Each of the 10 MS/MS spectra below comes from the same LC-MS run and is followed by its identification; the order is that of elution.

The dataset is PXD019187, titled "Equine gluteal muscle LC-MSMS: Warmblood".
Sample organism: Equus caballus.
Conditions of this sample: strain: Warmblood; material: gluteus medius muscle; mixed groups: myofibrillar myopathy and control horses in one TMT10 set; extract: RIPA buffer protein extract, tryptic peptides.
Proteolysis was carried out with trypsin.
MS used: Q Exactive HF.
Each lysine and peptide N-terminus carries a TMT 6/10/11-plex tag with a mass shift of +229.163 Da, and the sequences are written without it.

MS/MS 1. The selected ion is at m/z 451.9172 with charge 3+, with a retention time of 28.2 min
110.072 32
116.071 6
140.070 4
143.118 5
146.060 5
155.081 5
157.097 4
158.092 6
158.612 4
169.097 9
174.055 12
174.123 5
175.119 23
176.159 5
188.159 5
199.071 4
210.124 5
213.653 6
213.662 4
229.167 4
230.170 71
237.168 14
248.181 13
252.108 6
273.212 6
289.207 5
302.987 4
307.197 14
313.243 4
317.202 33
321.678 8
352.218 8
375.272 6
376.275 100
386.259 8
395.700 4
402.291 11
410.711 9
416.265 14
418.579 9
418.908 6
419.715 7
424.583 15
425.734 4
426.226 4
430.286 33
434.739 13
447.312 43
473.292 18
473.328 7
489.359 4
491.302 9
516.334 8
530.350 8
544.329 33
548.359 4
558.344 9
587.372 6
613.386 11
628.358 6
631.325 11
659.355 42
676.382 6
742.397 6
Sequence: SLNDM(ox)TAK, near certain, 99%
Modifications: oxidation on M5
Error: -5.7 ppm
Fragment ions:
376.275	y1
230.170	whole tag
447.312	y2
659.355	b4
544.329	b3
317.202	b1
430.286	b2
402.291	a2
516.334	a3
530.350	y3-H2O
742.397	b5-CH4SO
289.207	a1
548.359	y3

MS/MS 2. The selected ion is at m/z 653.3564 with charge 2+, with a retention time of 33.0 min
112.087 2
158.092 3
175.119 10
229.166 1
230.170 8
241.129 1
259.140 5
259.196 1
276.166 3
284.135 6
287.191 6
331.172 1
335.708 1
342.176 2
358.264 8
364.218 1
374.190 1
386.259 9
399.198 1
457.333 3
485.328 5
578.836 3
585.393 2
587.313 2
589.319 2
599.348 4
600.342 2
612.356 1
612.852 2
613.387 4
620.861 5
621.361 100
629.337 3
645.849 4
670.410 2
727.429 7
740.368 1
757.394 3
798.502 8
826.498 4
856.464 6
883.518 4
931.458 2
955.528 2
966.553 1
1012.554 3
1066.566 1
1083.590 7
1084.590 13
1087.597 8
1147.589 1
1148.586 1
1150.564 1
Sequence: GVVQGGVGM(ox)TR, near certain, 99%
Modifications: oxidation on M9
Error: -7.0 ppm
Fragment ions:
621.361	precursor-CH4SO++
175.119	y1
386.259	b2
798.502	a7
230.170	whole tag
358.264	a2
727.429	b6
287.191	b1
856.464	y9-CH4SO
259.140	y2-NH3
485.328	b3
883.518	b8
613.387	b4
826.498	b7
457.333	a3
276.166	y2
158.092	y1-NH3
757.394	y8-CH4SO
629.337	y7-CH4SO
670.410	b5
585.393	a4
342.176	int(VQGG)
112.087	Imm-R-NH3
955.528	y10-CH4SO
966.553	b9-CH4SO
259.196	a1

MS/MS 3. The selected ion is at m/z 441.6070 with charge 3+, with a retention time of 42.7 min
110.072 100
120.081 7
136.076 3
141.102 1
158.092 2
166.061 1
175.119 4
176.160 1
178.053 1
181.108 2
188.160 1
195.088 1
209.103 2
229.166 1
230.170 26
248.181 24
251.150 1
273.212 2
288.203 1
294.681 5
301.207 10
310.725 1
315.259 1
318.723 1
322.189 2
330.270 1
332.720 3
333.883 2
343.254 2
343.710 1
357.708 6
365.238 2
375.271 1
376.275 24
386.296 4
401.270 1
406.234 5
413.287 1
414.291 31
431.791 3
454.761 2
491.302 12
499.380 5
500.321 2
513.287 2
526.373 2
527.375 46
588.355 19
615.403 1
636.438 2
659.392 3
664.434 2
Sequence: ALLHAPDK, near certain, 99%
Modifications: only the fixed ones
Error: -10.0 ppm
Fragment ions:
110.072	Imm-H
527.375	b3
414.291	b2
230.170	whole tag
376.275	y1
588.355	y3
491.302	y2
301.207	b1
499.380	a3
294.681	y3++
386.296	a2
659.392	y4
332.720	b4++
664.434	b4
209.103	int(HA)
322.189	int(LHA)
273.212	a1
181.108	int(HA-CO)
636.438	a4
251.150	int(LH)

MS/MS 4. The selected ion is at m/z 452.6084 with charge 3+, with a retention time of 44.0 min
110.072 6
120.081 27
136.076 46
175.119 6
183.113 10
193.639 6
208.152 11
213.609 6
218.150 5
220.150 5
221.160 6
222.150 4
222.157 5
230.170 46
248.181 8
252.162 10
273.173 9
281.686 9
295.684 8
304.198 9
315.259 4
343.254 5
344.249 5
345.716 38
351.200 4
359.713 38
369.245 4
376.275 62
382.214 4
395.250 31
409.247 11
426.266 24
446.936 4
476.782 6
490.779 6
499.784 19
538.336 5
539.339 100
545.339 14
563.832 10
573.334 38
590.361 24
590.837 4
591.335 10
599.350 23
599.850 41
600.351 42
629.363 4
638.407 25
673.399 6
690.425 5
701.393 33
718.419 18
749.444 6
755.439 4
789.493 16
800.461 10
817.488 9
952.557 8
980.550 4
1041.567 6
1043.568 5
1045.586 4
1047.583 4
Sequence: RGFQVYK, near certain, 99%
Modifications: only the fixed ones
Error: -6.9 ppm
Fragment ions:
539.339	y2
376.275	y1
230.170	whole tag
136.076	Imm-Y
573.334	b3-NH3
359.713	b4++
701.393	b4-NH3
120.081	Imm-F
638.407	y3
426.266	b2-NH3
590.361	b3
718.419	b4
789.493	a5
409.247	b5++
800.461	b5-NH3
817.488	b5
295.684	b3++
952.557	a6
193.639	b1++
490.779	b6++
749.444	y4-NH3
690.425	a4
980.550	b6
222.150	b2++
351.200	b4-NH3++
446.936	precursor-NH3+++

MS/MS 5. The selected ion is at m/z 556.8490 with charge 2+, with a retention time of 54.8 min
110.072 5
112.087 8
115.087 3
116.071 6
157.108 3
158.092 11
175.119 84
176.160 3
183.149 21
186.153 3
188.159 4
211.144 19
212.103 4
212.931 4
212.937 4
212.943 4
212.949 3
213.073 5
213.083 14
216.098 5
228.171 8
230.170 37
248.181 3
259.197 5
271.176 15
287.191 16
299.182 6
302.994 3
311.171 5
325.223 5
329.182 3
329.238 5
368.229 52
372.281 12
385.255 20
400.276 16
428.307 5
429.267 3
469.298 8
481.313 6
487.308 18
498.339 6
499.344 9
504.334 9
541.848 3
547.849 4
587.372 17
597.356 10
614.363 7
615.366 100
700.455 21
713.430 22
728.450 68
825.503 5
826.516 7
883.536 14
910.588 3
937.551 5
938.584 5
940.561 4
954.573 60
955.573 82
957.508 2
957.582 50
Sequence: GISQLPLR, near certain, 99%
Modifications: only the fixed ones
Error: -7.4 ppm
Fragment ions:
615.366	b4
175.119	y1
728.450	b5
368.229	y3-NH3
230.170	whole tag
713.430	y6
700.455	a5
183.149	int(LP-CO)
385.255	y3
211.144	int(LP)
487.308	b3
587.372	a4
287.191	b1
400.276	b2
271.176	y2-NH3
372.281	a2
158.092	y1-NH3
597.356	b4-H2O
112.087	Imm-R-NH3
469.298	b3-H2O
826.516	y7
498.339	y4
481.313	y4-NH3
938.584	b7
216.098	int(SQ)
825.503	b6
259.197	a1
311.171	int(ISQ-H2O)
547.849	precursor-H2O++
157.108	y1-H2O
329.182	int(ISQ)
910.588	a7

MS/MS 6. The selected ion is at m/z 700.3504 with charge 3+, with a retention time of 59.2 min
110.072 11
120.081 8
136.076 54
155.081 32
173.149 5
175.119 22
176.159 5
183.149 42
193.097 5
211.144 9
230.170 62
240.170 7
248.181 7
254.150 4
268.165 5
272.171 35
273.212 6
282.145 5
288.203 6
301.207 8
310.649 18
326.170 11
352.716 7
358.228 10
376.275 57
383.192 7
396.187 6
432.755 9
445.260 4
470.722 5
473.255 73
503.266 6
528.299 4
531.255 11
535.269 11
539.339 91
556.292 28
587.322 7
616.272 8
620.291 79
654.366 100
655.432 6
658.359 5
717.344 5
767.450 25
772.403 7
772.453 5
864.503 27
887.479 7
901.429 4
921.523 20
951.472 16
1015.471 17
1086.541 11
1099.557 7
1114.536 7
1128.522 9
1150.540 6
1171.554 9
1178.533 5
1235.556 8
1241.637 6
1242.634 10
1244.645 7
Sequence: QDM(ox)PPSGGYGPIDYK, near certain, 99%
Modifications: oxidation on M3
Error: -7.3 ppm
Fragment ions:
654.366	y3
539.339	y2
620.291	b3
473.255	b2
230.170	whole tag
376.275	y1
136.076	Imm-Y
183.149	int(PI-CO)
155.081	int(GP)
556.292	b3-CH4SO
864.503	y5
767.450	y4
921.523	y6
1015.471	b8
951.472	b8-CH4SO
326.170	int(PID)
358.228	b1
1171.554	b10-CH4SO
211.144	int(PI)
432.755	y5++
1235.556	b10
383.192	int(GPID)
1114.536	b9-CH4SO
396.187	int(PPSGG)
1150.540	a9
282.145	int(PPS)
1178.533	b9
717.344	b4
268.165	int(GPI)
901.429	b6
445.260	a2

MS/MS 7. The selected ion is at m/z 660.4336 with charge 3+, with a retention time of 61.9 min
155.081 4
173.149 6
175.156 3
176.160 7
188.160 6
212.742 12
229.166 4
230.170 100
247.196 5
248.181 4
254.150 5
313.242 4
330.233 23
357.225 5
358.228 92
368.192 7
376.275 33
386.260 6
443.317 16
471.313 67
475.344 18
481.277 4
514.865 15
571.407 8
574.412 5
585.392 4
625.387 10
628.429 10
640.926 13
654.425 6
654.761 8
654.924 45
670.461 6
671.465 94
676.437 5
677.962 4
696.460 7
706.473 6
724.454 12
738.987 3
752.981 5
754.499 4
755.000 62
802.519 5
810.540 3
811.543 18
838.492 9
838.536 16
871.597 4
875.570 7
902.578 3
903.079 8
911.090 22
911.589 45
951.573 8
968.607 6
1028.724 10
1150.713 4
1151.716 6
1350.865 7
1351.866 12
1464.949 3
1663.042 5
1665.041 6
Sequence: QLPGVNIKPVVK, near certain, 99%
Modifications: only the fixed ones
Error: -6.1 ppm
Fragment ions:
230.170	whole tag
671.465	y4
358.228	b1
471.313	b2
755.000	y10++
654.924	b8++
376.275	y1
330.233	a1
475.344	y2
811.543	y11++
443.317	a2
838.536	int(PGVNIK)
514.865	y5++
724.454	b5
1028.724	y5
625.387	b4
628.429	y7++
838.492	b6
654.761	precursor-NH3+++
571.407	y6++
368.192	int(PGVN)
696.460	a5
706.473	y9++
752.981	b10++
574.412	y3
802.519	b11++
254.150	int(PGV)
481.277	int(PGVNI)
585.392	int(NIK)
155.081	int(PG)
677.962	y8++

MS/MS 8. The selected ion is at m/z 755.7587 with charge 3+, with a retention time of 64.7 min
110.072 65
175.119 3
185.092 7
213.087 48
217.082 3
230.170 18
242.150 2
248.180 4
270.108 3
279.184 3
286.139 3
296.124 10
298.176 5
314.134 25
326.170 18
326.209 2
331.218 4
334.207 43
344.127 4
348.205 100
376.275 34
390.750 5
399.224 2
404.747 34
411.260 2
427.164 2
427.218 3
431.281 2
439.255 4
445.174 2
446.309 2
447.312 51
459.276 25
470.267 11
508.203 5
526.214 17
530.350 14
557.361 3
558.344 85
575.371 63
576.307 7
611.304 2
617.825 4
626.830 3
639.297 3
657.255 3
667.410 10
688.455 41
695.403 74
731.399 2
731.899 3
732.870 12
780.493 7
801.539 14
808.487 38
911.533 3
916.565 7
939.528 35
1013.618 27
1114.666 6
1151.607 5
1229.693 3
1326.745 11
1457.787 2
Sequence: TQVHIMPDTPDIIQAK, near certain, 99%
Modifications: only the fixed ones
Error: -2.7 ppm
Fragment ions:
348.205	b4++
558.344	b3
695.403	b4
110.072	Imm-H
575.371	y3
447.312	y2
213.087	int(PD)
688.455	y4
808.487	b5
939.528	b6
376.275	y1
404.747	b5++
1013.618	y7
314.134	int(PDT)
459.276	b2
326.170	int(PDI)
230.170	whole tag
526.214	int(PDTPD)
530.350	a3
801.539	y5
732.870	b11++
470.267	b6++
1326.745	y10
296.124	int(PDT-H2O)
667.410	a4
916.565	y6
576.307	b8++
780.493	a5
185.092	int(PD-CO)
1114.666	y8
1151.607	b8
331.218	b1
617.825	b9-H2O++
344.127	int(MPD)
439.255	int(PDII)
639.297	int(PDTPDI)
626.830	b9++
911.533	a6
557.361	y3-H2O
217.082	int(DT)
1229.693	y9
427.218	int(TPDI)
242.150	int(IQ)
1457.787	y11
445.174	int(MPDT)
431.281	a2

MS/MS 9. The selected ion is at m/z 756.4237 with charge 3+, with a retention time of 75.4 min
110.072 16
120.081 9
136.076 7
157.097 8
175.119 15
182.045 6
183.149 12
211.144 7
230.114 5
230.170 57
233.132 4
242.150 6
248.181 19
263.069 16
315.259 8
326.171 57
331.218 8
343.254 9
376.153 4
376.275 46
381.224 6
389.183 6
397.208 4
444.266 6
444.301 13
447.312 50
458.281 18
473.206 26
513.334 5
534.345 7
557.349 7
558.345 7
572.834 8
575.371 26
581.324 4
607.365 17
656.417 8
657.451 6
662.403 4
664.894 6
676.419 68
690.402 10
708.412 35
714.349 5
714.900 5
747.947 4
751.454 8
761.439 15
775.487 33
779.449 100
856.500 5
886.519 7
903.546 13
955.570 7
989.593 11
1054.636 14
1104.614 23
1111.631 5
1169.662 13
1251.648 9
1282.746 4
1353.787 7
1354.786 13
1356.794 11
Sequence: TIYTAPLDM(ox)LQVTQAK, near certain, 99%
Modifications: oxidation on M9
Error: -6.9 ppm
Fragment ions:
779.449	b5
676.419	y4
230.170	whole tag
326.171	int(PLD)
447.312	y2
376.275	y1
708.412	b4
775.487	y5
575.371	y3
473.206	int(PLDM(ox))
1104.614	b8
607.365	b3
263.069	int(DM(ox))
761.439	b5-H2O
903.546	y6
444.301	b2
183.149	int(PL-CO)
989.593	b7
690.402	b4-H2O
1251.648	b9
751.454	a5
331.218	b1
886.519	y6-NH3
558.345	y3-NH3
211.144	int(PL)
136.076	Imm-Y
389.183	int(M(ox)LQ)
242.150	int(LQ)
714.349	int(PLDM(ox)LQ)
230.114	int(TQ)
397.208	int(APLD)
376.153	int(LDM(ox))
Apparently also in the isolation window: IDVVVNNAGILR, charge 2, m/z 756.45; its peaks: y1 175.119, b2 458.281, b3 557.349, b4 656.417, y8 856.500, y9 955.570, y10 1054.636, b9 1111.631, y11 1169.662

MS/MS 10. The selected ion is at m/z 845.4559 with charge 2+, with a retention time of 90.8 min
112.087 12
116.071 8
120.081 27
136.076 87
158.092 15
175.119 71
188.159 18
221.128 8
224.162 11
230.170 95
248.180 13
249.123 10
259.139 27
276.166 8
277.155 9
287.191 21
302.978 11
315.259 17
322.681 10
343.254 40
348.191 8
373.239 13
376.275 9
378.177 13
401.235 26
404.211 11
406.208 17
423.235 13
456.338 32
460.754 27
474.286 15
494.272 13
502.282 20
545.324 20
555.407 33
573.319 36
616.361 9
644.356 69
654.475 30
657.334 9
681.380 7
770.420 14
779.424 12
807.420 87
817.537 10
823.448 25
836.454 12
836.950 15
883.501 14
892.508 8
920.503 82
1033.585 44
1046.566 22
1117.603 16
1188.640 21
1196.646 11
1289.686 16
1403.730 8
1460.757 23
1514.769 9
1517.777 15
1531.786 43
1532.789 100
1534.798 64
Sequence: GNTAAYLLYAFTR, near certain, 99%
Modifications: only the fixed ones
Error: -6.9 ppm
Fragment ions:
230.170	whole tag
136.076	Imm-Y
807.420	b6
920.503	b7
175.119	y1
644.356	b5
1033.585	b8
573.319	b4
120.081	Imm-F
259.139	y2-NH3
401.235	b2
1046.566	y8
1188.640	y10
287.191	b1
502.282	b3
545.324	a4
406.208	y3-NH3
1289.686	y11
1117.603	y9
158.092	y1-NH3
474.286	a3
836.950	precursor-NH3++
770.420	y6
883.501	y7
373.239	a2
494.272	y4
423.235	y3
779.424	a6
112.087	Imm-R-NH3
836.454	precursor-H2O++
1196.646	b9
249.123	int(FT)
616.361	a5
277.155	int(YL)
657.334	y5
892.508	a7
221.128	int(FT-CO)
348.191	int(AYL)
1403.730	y12
276.166	y2